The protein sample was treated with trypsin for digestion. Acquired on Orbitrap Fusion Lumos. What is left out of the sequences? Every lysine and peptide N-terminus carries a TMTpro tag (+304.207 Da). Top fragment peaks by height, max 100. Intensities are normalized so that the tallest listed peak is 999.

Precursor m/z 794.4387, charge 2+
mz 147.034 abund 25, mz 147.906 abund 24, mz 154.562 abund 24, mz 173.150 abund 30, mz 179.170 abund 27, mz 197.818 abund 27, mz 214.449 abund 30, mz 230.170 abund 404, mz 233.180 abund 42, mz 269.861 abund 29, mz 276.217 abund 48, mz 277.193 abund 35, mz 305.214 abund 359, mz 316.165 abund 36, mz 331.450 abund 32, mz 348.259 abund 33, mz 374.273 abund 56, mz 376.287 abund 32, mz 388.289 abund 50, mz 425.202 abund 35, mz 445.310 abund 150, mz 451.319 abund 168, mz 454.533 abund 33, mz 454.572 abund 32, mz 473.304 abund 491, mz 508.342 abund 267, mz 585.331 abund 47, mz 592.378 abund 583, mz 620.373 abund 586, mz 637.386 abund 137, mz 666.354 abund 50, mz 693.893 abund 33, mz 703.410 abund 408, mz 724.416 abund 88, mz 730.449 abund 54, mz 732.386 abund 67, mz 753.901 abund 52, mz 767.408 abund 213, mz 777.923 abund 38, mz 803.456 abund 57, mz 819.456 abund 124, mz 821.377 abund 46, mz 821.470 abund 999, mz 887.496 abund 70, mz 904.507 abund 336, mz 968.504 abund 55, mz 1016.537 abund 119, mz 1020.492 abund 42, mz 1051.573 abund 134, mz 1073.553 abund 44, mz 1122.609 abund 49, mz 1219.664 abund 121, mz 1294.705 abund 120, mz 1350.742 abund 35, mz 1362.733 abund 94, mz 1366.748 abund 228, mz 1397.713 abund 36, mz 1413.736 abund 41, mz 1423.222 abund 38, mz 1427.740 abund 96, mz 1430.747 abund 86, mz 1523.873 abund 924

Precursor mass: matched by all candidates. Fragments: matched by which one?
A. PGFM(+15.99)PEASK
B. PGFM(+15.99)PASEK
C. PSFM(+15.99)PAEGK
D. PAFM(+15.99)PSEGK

D; PAFM(+15.99)PSEGK.

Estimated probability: 0.99
Peak labels:
m/z 305.21: intact tag
m/z 374.27: a1
m/z 445.31: a2
m/z 451.32: y1
m/z 473.30: b2
m/z 508.34: y2
m/z 592.38: a3
m/z 620.37: b3
m/z 637.39: y3
m/z 703.41: b4-CH4SO
m/z 724.42: y4
m/z 767.41: b4
m/z 803.46: y5-H2O
m/z 821.47: y5
m/z 887.50: b6-CH4SO
m/z 904.51: y6-CH4SO
m/z 968.50: y6
m/z 1016.54: b7-CH4SO
m/z 1051.57: y7-CH4SO
m/z 1073.55: b8-CH4SO
m/z 1122.61: y8-CH4SO